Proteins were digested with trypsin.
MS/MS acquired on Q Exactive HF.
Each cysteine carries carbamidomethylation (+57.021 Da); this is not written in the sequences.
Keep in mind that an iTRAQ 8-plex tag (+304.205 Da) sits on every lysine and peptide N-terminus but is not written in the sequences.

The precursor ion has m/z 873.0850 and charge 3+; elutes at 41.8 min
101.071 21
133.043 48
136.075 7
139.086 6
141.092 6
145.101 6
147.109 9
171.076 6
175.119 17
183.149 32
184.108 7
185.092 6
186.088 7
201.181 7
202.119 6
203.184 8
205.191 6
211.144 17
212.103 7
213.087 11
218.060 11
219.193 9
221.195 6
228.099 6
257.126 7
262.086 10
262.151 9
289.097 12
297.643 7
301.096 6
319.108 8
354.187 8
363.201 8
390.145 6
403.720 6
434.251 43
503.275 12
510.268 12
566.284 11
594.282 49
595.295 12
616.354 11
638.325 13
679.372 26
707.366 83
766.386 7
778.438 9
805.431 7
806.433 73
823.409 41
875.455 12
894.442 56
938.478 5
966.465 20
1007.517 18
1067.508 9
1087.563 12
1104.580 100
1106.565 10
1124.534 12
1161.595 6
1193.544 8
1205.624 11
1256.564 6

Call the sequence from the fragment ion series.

Since the precursor at m/z 873.0850 has charge 3+, its neutral mass is 2616.233 Da.

Beginning at water plus a proton (19.018), read the y ions from the C-terminus:
y1 175.119: +156.101 = R
y2 262.151: +87.032 = S
y3 363.201: +101.050 = T
y4 510.268: +147.067 = F
y5 638.325: +128.057 = Q
y6 766.386: +128.061 = Q
y7 823.409: +57.023 = G
y8 894.442: +71.033 = A
y9 1007.517: +113.075 = L/I
y10 1104.580: +97.063 = P
y11 1205.624: +101.044 = T
What remains between the final y ion and the whole peptide (MH+)? 1411.62 = an unresolved gap

b ladder, read from the N-terminal end, beginning with a proton (1.007):
b1 434.251: +433.244 = E with the terminal +304.21
b2 594.282: +160.031 = C(+57.02)
b3 707.366: +113.084 = L/I
b4 806.433: +99.067 = V
b5 966.465: +160.032 = C(+57.02)
b6 1067.508: +101.043 = T
b7 1124.534: +57.026 = G

The complement of y 1205.624 lies 288.09 from b 1124.534: tentatively C(+57.02) + Q, order unknown

Reading, N- to C-terminus: ECLVCTG[gap 288.09]TPLAGQQFTSR (unresolved stretches are given as masses). Each L may be isoleucine.

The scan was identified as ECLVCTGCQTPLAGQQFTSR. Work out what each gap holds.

288.09 = C[Carbamidomethyl]Q (calculated 288.089)
Whole peptide: calculated 2616.240 Da, measured 2616.233.

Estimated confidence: 99%
Annotated peaks: 175.12: y(1), 262.15: y(2), 363.20: y(3), 510.27: y(4), 638.33: y(5), 766.39: y(6), 823.41: y(7), 894.44: y(8), 1007.52: y(9), 1104.58: y(10), 1205.62: y(11), 434.25: b(1), 594.28: b(2), 707.37: b(3), 806.43: b(4), 966.47: b(5), 1067.51: b(6), 1124.53: b(7), 1087.56: y(10)-NH3, 566.28: a(2), 679.37: a(3), 778.44: a(4), 938.48: a(5), 183.15: internal PL-CO, 186.09: internal GQ, 211.14: internal PL, 218.06: internal GC, 257.13: internal QQ, 262.09: internal CT, 289.10: internal CQ, 301.10: internal CTG-H2O, 319.11: internal CTG, 390.15: internal CQT, 101.07: Imm-Q, 133.04: Imm-C(cam)